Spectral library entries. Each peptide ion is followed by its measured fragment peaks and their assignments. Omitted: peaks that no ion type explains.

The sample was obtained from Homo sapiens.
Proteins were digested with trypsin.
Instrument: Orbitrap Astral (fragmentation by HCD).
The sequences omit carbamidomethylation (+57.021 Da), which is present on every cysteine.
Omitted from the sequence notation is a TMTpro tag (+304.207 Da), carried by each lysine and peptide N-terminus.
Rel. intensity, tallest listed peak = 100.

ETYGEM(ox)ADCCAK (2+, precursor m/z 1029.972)
```text
Masse 305.213, Int. 8.1 [tag ion]
Masse 406.260, Int. 4.4 [a1]
Masse 434.255, Int. 19.6 [b1]
Masse 451.317, Int. 22.6 [y1]
Masse 507.313, Int. 5.5 [a2]
Masse 522.357, Int. 11.2 [y2]
Masse 535.305, Int. 8.2 [b2]
Masse 670.371, Int. 6.2 [a3]
Masse 682.382, Int. 7.4 [y3]
Masse 698.370, Int. 11.9 [b3]
Masse 755.386, Int. 7.7 [b4]
Masse 842.414, Int. 18.6 [y4]
Masse 884.435, Int. 11.9 [b5]
Masse 957.442, Int. 8.9 [y5]
Masse 967.466, Int. 5.4 [b6-CH4SO]
Masse 997.972, Int. 100.0 [precursor-CH4SO++]
Masse 1010.485, Int. 3.0 [y6-H2O]
Masse 1011.467, Int. 3.3 [y6-NH3]
Masse 1020.972, Int. 3.7 [precursor-H2O++]
Masse 1111.521, Int. 6.2 [y7-CH4SO]
Masse 1153.527, Int. 12.1 [b8-CH4SO]
Masse 1217.531, Int. 3.3 [b8]
Masse 1297.587, Int. 11.7 [y9-CH4SO]
Masse 1343.563, Int. 4.3 [y9-H2O]
Masse 1544.629, Int. 6.3 [b11-CH4SO]
Masse 1561.690, Int. 6.5 [y11-CH4SO]
```
Estimated confidence: 99%

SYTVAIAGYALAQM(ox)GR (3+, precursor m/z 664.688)
```text
Masse 136.076, Int. 39.0 [imm(Y)]
Masse 158.092, Int. 11.9 [y1-NH3]
Masse 242.150, Int. 12.0 [internal-IAG]
Masse 305.215, Int. 16.2 [tag ion]
Masse 443.235, Int. 15.4 [y4-CH4SO]
Masse 507.235, Int. 20.1 [y4]
Masse 514.274, Int. 24.1 [y5-CH4SO]
Masse 578.273, Int. 12.2 [y5]
Masse 627.357, Int. 33.5 [y6-CH4SO]
Masse 638.348, Int. 24.3 [b3-H2O]
Masse 656.358, Int. 55.4 [b3]
Masse 691.365, Int. 22.1 [y6]
Masse 737.412, Int. 14.7 [b4-H2O]
Masse 755.424, Int. 45.1 [b4]
Masse 762.388, Int. 20.6 [y7]
Masse 826.459, Int. 100.0 [b5]
Masse 861.455, Int. 10.4 [y8-CH4SO]
Masse 918.483, Int. 67.0 [y9-CH4SO]
Masse 982.475, Int. 15.4 [y9]
Masse 989.513, Int. 19.6 [y10-CH4SO]
Masse 1053.507, Int. 14.2 [y10]
Masse 1067.599, Int. 16.1 [b8]
```
Estimated confidence: 99%

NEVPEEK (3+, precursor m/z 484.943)
```text
Masse 199.107, Int. 26.8 [internal-PE-CO]
Masse 209.091, Int. 1.1 [internal-PE-H2O]
Masse 226.162, Int. 1.7 [y1++]
Masse 227.102, Int. 18.4 [internal-PE]
Masse 281.679, Int. 3.1 [y2-H2O++]
Masse 305.214, Int. 6.6 [tag ion]
Masse 346.202, Int. 1.1 [y3-H2O++]
Masse 356.144, Int. 4.2 [internal-PEE]
Masse 391.265, Int. 1.3 [a1]
Masse 394.725, Int. 4.9 [y4-H2O++]
Masse 403.731, Int. 18.6 [y4++]
Masse 419.257, Int. 24.1 [b1]
Masse 451.321, Int. 24.1 [y1]
Masse 520.304, Int. 19.2 [a2]
Masse 548.300, Int. 100.0 [b2]
Masse 562.354, Int. 5.6 [y2-H2O]
Masse 580.361, Int. 30.7 [y2]
Masse 619.373, Int. 19.3 [a3]
Masse 647.367, Int. 70.9 [b3]
Masse 691.397, Int. 7.5 [y3-H2O]
Masse 709.404, Int. 25.0 [y3]
Masse 726.913, Int. 1.1 [precursor++]
Masse 806.457, Int. 28.5 [y4]
Masse 873.470, Int. 1.9 [b5]
```
Estimated confidence: 98%